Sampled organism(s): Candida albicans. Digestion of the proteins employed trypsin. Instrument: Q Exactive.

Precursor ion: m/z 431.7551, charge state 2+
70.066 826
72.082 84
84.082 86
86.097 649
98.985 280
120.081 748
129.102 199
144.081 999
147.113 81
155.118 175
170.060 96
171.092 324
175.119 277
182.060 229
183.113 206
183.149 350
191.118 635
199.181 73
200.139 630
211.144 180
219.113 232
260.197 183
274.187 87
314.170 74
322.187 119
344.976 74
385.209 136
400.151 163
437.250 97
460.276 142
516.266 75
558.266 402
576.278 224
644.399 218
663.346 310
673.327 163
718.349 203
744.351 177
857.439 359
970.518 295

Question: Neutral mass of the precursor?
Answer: 861.496 Da, calculated as (m/z − 1.00728) × 2.

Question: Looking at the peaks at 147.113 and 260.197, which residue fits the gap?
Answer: Here the gap is 113.084, a match for leucine or isoleucine (L/I) with its residue mass of 113.084.

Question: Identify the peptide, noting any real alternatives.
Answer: {"AFAIAEIK": "99%"}

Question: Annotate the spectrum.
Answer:
120.081,imm(F)
86.097,imm(L/I)
191.118,a_2
219.113,b_2
644.399,y_6
129.102,y_1-H2O
260.197,y_2
460.276,y_4
385.209,internal-AIAE
84.082,imm(K-NH3)
147.113,y_1
314.170,internal-IAE

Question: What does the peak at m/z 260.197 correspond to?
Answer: m/z 260.197 is identified as y_2, representing the last 2 residues (IK), charge 1+.